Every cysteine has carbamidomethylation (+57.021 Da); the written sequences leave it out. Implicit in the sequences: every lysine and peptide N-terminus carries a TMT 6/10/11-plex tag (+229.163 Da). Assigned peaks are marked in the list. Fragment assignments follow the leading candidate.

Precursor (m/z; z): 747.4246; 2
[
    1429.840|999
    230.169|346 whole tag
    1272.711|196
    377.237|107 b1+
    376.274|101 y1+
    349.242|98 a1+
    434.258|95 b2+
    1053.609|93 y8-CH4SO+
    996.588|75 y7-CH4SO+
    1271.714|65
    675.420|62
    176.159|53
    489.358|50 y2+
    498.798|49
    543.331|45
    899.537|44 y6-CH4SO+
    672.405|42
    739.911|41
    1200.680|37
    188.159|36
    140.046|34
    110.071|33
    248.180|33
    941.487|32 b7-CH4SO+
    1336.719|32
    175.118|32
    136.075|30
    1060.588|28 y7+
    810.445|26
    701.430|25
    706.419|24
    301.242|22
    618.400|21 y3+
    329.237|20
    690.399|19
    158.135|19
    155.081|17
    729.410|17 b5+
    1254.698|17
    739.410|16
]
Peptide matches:
1. FGPPTM[Oxidation]ELK (0.99)
Mods: oxidation on M6; Chemical formula: C63[13C]8H114N12[15N]2O18S; Monoisotopic mass: 1492.8365 Da; Bonds covered: 6 of 8; From protein: Protein kinase domain-containing protein (NEMVEDRAFT_v1g205307, A7S1E1); Organism: Nematostella vectensis; Measured neutral mass: 1492.835 Da; Residues the ladder does not order: P3-T5

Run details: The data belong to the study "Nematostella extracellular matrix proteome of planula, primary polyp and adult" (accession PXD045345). Biological source: Nematostella vectensis. Sample conditions: material: decellularized mesoglea (extracellular matrix). Digestion enzyme: trypsin. The data come from Q Exactive.